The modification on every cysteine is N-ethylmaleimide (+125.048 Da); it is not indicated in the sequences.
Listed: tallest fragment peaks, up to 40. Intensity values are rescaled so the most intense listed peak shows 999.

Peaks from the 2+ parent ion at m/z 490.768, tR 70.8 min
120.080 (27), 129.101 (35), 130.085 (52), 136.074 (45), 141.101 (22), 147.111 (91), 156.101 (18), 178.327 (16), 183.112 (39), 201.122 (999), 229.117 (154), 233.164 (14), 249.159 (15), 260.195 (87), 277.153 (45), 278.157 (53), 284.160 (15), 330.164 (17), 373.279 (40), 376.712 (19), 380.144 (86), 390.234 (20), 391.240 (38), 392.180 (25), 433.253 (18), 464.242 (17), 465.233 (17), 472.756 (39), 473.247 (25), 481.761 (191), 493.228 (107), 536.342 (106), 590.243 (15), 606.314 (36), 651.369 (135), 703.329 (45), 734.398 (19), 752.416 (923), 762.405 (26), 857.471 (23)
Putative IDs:
  DLTDYLIK [99%]
Modified residues: none
Molecular formula: C45H73N9O15
Calculated mass: 979.5226 Da
Share of listed intensity explained: 89%
Cleavages seen: 7 of 7
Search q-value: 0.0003
Peak assignments:
120.080 27 unknown
129.101 35 y(1)-18
130.085 52 y(1)-17
136.074 45 immonium Y
141.101 22 unknown
147.111 91 y(1)
156.101 18 unknown
178.327 16 unknown
183.112 39 unknown
201.122 999 a(2)
229.117 154 b(2)
233.164 14 unknown
249.159 15 int YL-28
260.195 87 y(2)
277.153 45 int YL
278.157 53 unknown
284.160 15 unknown
330.164 17 b(3)
373.279 40 y(3)
376.712 19 y(6)(2+)
380.144 86 int TDY
390.234 20 int YLI
391.240 38 unknown
392.180 25 int DYL
433.253 18 y(7)(2+)
464.242 17 unknown
465.233 17 unknown
472.756 39 unknown
473.247 25 unknown
481.761 191 p-18(2+)
493.228 107 int LTDY
536.342 106 y(4)
590.243 15 b(5)-18
606.314 36 unknown
651.369 135 y(5)
703.329 45 b(6)-18
734.398 19 y(6)-18
752.416 923 y(6)
762.405 26 unknown
857.471 23 unknown

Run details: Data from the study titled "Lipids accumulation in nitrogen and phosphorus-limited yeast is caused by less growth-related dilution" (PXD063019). The study's record names Yarrowia lipolytica and Rhodotorula toruloides. Sample details: strain: IFO0880; material: cells; method: label-free data-dependent acquisition, Orbitrap Fusion Lumos. Digestion of the proteins employed trypsin. Fragmented using HCD.